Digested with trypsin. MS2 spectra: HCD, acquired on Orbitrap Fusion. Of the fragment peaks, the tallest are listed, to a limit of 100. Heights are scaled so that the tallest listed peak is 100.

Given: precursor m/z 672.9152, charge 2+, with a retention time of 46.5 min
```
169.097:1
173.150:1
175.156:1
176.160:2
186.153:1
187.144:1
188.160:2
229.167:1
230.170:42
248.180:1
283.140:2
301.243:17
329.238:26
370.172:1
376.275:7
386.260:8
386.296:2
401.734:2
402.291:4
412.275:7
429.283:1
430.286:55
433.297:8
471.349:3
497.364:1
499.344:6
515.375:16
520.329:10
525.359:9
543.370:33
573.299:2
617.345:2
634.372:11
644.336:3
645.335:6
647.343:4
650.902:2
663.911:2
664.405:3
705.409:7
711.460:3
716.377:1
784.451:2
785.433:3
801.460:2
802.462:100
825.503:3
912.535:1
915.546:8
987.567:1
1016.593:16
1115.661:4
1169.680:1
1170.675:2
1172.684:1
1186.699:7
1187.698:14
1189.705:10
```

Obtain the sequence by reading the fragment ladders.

The precursor m/z of 672.9152 at charge 2+ translates to a neutral mass of 1343.816 Da.

y ions in order from the C-terminus, measured from water plus a proton (19.018):
y1 376.275: +357.257 = K(+229.16)
y2 433.297: +57.022 = G
y3 520.329: +87.032 = S
y4 634.372: +114.043 = N
y5 705.409: +71.037 = A
y6 802.462: +97.053 = P
y7 915.546: +113.084 = L/I
y8 1016.593: +101.047 = T
Between the last y ion and the whole peptide (MH+): 328.23 = V with the terminal +229.16

b series, reading in from the N-terminus, initial value a proton (1.007):
b1 329.238: +328.231 = V with the terminal +229.16
b2 430.286: +101.048 = T
b3 543.370: +113.084 = L/I
b5 711.460: +168.090 = possibly A + P
b6 825.503: +114.043 = N
b7 912.535: +87.032 = S
What remains between the final b ion and the whole peptide (MH+, less water)? 414.28 = possibly G + K(+229.16)

The matching sequence is [TMT6plex]-VTIPANSGK[TMT6plex], which has a calculated mass of 1343.818 Da. The steps do not tell L from I, so the letters chosen there are not shown by the ladders.

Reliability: almost certain
Fragment assignments: 802.462 [y6], 430.286 [b2], 230.170 [tag ion], 543.370 [b3], 329.238 [b1], 301.243 [a1], 1016.593 [y8], 515.375 [a3], 634.372 [y4], 520.329 [y3], 525.359 [b3-H2O], 433.297 [y2], 915.546 [y7], 412.275 [b2-H2O], 376.275 [y1], 705.409 [y5], 402.291 [a2], 664.405 [parent-NH3++], 785.433 [y6-NH3], 711.460 [b5], 825.503 [b6], 784.451 [y6-H2O], 401.734 [y6++], 663.911 [parent-H2O++], 283.140 [PAN internal], 617.345 [y4-NH3], 912.535 [b7], 169.097 [PA internal], 370.172 [PANS internal]